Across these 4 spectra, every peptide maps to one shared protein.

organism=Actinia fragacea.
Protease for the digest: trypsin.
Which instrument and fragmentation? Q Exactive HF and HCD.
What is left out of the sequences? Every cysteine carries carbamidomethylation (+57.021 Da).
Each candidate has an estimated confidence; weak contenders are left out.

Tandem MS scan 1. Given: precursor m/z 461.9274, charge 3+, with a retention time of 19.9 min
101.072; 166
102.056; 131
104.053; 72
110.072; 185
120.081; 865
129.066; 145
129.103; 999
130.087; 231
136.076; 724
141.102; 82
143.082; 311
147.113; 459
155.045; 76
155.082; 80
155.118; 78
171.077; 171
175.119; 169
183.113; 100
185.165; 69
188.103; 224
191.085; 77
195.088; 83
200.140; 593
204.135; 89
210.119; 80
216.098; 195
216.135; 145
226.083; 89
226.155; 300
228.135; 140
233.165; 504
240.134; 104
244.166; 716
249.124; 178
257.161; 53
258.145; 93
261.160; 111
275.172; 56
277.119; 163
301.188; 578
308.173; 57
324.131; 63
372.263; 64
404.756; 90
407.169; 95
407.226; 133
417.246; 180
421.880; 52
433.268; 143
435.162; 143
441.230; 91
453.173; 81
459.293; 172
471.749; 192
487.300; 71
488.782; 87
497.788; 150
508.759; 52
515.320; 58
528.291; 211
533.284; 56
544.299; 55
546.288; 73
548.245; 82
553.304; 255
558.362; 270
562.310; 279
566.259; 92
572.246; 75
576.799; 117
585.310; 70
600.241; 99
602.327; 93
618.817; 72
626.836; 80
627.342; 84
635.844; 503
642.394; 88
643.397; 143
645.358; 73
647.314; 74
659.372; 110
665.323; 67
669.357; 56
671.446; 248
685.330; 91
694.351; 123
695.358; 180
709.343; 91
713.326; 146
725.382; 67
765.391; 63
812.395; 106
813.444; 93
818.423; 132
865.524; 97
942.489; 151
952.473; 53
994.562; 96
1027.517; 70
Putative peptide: IFEEGHLVSKPK
Reliability: secure, 99%
Matched peaks: immonium E = 102.056 | immonium H = 110.072 | immonium F = 120.081 | y1-H2O = 129.103 | y1-NH3 = 130.087 | y1 = 147.113 | y2-H2O = 226.155 | a2 = 233.165 | y2 = 244.166 | b2 = 261.160 | internal GHL = 308.173 | internal EGH = 324.131 | y3 = 372.263 | y7++ = 404.756 | y8++ = 433.268 | internal EEGH = 453.173 | y4 = 459.293 | y9-H2O++ = 488.782 | y9++ = 497.788 | y10-H2O++ = 553.304 | y5 = 558.362 | y10++ = 562.310 | y11-H2O++ = 626.836 | y11-H2O++ 13C = 627.342 | y11++ = 635.844 | y6 = 671.446 | a6 = 685.330 | b6 = 713.326 | y8 = 865.524 | y9 = 994.562

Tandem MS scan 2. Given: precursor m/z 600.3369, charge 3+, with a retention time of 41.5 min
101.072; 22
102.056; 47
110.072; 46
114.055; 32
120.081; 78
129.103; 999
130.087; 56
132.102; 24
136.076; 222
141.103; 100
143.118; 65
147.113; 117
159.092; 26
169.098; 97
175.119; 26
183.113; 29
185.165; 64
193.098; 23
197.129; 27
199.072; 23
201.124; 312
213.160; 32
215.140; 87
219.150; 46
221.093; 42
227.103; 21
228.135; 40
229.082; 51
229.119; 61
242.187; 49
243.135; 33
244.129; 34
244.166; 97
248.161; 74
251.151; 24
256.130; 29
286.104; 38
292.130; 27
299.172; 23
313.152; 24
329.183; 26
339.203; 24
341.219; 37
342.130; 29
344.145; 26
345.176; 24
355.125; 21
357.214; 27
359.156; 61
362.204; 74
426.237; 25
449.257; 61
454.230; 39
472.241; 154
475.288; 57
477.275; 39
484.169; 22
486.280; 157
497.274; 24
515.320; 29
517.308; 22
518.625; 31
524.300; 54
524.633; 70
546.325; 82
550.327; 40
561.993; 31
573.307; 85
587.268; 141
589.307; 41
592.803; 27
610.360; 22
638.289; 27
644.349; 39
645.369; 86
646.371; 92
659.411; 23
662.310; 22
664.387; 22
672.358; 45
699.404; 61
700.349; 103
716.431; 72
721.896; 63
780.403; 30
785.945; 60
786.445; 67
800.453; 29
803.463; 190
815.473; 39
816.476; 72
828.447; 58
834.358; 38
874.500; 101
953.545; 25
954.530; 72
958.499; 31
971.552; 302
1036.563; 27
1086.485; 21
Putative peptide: DLKDDIKPASGLALNTK
Reliability: secure, 99%
Matched peaks: y1-H2O = 129.103 | y1-NH3 = 130.087 | internal PA-CO = 141.103 | y1 = 147.113 | internal PA = 169.098 | a2 = 201.124 | internal LN = 228.135 | b2 = 229.119 | internal LK = 242.187 | internal KD = 244.129 | y2 = 248.161 | internal PAS = 256.130 | internal ALN = 299.172 | internal PASG = 313.152 | internal LNT = 329.183 | b3-H2O = 339.203 | internal DDI = 344.145 | y3-NH3 = 345.176 | b3 = 357.214 | internal KDD = 359.156 | y3 = 362.204 | internal PASGL = 426.237 | b4-H2O = 454.230 | b4 = 472.241 | y4 = 475.288 | y10-H2O++ = 477.275 | y10++ = 486.280 | internal PASGLA = 497.274 | y15+++ = 524.300 | y15+++ 13C = 524.633 | y5 = 546.325 | y11++ = 550.327 | y16+++ = 561.993 | b5 = 587.268 | y6 = 659.411 | y13++ = 664.387 | a6 = 672.358 | y7-NH3 = 699.404 | b6 = 700.349 | y7 = 716.431 | y14++ = 721.896 | y15++ = 785.945 | y15++ 13C = 786.445 | a7 = 800.453 | y8 = 803.463 | b7 = 828.447 | y9 = 874.500 | y10-H2O = 953.545 | y10-NH3 = 954.530 | y10 = 971.552

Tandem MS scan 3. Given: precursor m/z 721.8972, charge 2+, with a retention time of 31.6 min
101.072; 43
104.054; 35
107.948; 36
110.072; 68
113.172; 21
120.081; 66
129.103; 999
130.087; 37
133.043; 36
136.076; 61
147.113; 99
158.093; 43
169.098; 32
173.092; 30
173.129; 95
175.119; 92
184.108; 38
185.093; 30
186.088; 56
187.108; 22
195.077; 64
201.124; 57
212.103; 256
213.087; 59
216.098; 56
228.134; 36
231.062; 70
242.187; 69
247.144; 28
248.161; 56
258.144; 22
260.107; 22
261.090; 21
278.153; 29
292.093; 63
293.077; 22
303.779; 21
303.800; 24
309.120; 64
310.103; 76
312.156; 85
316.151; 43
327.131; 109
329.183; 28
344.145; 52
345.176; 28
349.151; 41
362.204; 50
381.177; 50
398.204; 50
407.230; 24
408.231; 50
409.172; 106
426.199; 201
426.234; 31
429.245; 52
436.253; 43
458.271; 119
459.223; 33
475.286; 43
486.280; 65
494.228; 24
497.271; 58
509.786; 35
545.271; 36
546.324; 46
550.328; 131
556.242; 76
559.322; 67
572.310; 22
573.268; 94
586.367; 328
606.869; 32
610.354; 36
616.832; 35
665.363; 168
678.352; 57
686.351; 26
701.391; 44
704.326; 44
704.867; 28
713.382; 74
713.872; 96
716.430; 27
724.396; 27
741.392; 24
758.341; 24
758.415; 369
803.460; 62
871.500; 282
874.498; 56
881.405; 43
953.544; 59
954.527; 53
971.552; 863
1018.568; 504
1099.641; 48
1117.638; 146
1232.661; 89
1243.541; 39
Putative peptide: DDIKPASGLALNTK
Reliability: secure, 99%
Matched peaks: y1-H2O = 129.103 | y1-NH3 = 130.087 | y1 = 147.113 | internal ASG = 216.098 | b2 = 231.062 | y2 = 248.161 | internal SGL = 258.144 | a3 = 316.151 | internal LNT = 329.183 | b3 = 344.145 | y3-NH3 = 345.176 | y3 = 362.204 | internal PASGL = 426.234 | y9-NH3++ = 429.245 | y4 = 475.286 | y10++ = 486.280 | internal PASGLA = 497.271 | y5 = 546.324 | y11++ = 550.328 | y12++ = 606.869 | p-NH3++ = 713.382 | y7 = 716.430 | y8 = 803.460 | y9 = 874.498 | y10-H2O = 953.544 | y10-NH3 = 954.527 | y10 = 971.552 | y11 = 1099.641

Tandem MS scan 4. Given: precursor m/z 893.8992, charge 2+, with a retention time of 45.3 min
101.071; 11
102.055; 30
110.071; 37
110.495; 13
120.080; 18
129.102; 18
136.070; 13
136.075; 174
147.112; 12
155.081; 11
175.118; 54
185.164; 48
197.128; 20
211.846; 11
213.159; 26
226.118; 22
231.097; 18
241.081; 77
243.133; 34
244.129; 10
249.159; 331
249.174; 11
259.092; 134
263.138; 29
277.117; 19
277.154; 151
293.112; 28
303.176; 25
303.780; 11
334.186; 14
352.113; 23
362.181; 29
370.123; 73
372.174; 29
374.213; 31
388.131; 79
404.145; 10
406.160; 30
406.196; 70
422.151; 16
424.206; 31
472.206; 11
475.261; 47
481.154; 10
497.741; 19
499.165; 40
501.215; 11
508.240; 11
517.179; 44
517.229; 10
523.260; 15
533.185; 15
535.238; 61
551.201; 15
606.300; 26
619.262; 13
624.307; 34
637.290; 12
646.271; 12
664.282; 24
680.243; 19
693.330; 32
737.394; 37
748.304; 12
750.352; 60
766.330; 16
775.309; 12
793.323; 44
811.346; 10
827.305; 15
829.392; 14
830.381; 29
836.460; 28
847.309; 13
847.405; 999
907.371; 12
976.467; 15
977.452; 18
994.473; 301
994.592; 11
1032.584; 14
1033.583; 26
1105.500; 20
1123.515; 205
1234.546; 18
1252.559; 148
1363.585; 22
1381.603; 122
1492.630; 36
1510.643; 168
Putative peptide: YIEEEEFPGSMTAQR
Reliability: secure, 99%
Matched peaks: immonium Q = 101.071 | immonium E = 102.055 | immonium F = 120.080 | immonium Y = 136.075 | internal PG = 155.081 | y1 = 175.118 | internal EE-CO = 231.097 | internal EE-H2O = 241.081 | internal IE = 243.133 | a2 = 249.159 | internal EE = 259.092 | internal EF = 277.117 | b2 = 277.154 | y2 = 303.176 | internal EEE-H2O = 370.123 | internal IEE = 372.174 | y3 = 374.213 | internal EEE = 388.131 | internal EEF = 406.160 | b3 = 406.196 | y8++ = 424.206 | y4 = 475.261 | y9++ = 497.741 | internal IEEE = 501.215 | internal EEEE = 517.179 | b4-H2O = 517.229 | b4 = 535.238 | y5 = 606.300 | b5-H2O = 646.271 | b5 = 664.282 | y6 = 693.330 | y7 = 750.352 | b6-H2O = 775.309 | b6 = 793.323 | y8-H2O = 829.392 | y8-NH3 = 830.381 | y8 = 847.405 | y9-H2O = 976.467 | y9-NH3 = 977.452 | y9 = 994.473 | y10-H2O = 1105.500 | y10 = 1123.515 | y11-H2O = 1234.546 | y11 = 1252.559 | y12-H2O = 1363.585 | y12 = 1381.603 | y13-H2O = 1492.630 | y13 = 1510.643

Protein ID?
Uncharacterized protein LOC116287130 isoform X1 (LOC116287130, A0A6P8HAV6, Actinia tenebrosa).

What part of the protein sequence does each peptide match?
DLKDDIKPASGLALNTK (173-189), DDIKPASGLALNTK (176-189), IFEEGHLVSKPK (708-719), YIEEEEFPGSMTAQR (721-735).

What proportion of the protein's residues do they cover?
Sequence coverage is 5% (44 of 892 residues).